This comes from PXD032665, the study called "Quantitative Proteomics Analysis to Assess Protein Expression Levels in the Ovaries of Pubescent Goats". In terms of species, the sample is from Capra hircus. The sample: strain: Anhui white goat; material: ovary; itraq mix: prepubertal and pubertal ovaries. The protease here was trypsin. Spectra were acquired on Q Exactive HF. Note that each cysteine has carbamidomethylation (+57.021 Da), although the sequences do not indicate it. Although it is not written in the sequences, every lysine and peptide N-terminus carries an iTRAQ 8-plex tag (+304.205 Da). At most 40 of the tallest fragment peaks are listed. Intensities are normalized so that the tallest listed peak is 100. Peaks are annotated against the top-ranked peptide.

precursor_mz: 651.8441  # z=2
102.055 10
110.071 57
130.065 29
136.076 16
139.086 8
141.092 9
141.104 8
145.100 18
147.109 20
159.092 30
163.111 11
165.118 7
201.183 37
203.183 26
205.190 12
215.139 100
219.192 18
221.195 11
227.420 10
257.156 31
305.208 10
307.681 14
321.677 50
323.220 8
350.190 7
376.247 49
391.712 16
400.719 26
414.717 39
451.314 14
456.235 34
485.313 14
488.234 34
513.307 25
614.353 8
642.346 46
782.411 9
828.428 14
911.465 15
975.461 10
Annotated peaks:
215.139 y2
376.247 b1
513.307 b2
642.346 b3
828.428 b4
414.717 b4^2
975.461 b5
488.234 b5^2
911.465 b5-64
485.313 a2
614.353 a3
102.055 imm(E)
110.071 imm(H)
159.092 imm(W)
Candidates: {"AHEWM[+15.9949]LPV": 0.99}
Mods: oxidation on M5; Formula: C53[13C]7H91N14[15N]O15S; Mass error: -0.7 ppm; Bonds covered: 6 of 7; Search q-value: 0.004; Protein match: Branched-chain-amino-acid aminotransferase (BCAT2, A0A452DW49); Measured neutral mass: 1301.674 Da; Order taken from the database: P7-V8